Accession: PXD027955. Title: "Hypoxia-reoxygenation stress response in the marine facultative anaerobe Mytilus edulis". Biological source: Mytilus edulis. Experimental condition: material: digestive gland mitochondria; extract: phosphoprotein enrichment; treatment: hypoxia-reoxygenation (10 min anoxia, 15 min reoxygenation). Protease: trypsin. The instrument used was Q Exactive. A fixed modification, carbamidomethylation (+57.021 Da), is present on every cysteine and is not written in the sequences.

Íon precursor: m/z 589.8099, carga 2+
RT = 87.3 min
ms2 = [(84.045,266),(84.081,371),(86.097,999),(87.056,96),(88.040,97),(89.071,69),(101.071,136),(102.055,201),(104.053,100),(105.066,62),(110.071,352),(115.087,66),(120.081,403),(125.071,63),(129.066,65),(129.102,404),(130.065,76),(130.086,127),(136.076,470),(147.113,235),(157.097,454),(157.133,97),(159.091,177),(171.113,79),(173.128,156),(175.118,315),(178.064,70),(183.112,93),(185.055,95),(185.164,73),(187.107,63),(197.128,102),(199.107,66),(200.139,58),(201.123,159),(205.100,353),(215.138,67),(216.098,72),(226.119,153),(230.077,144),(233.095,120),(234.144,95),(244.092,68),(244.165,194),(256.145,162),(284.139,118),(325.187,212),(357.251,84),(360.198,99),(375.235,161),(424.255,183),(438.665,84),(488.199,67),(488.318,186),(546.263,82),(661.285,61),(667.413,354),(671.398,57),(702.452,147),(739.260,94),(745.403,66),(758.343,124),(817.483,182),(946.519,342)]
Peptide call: TMEDTLLTVR, probability 99%
Formula: C49H87N13O18S | Calculated monoisotopic mass: 1177.6013 Da | Intensity explained: 32% | Bonds covered: 6 of 9 | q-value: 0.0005 | From protein: ARFIP (MEDL_46172, A0A8S3TXL7) | Location: 256-265 | Species: Mytilus edulis | Observed mass: 1177.605 Da | Order taken from the database: T1-M2, T5-L6, T8-V9
Peak labels: immonium E-H2O (84.045); immonium L/I (86.097); immonium D (88.040); immonium E (102.055); immonium M (104.053); y1+ (175.118); a2+ (205.100); b2+ (233.095); y3+ (375.235); y4+ (488.318); y6+ (702.452); y7+ (817.483); y8+ (946.519)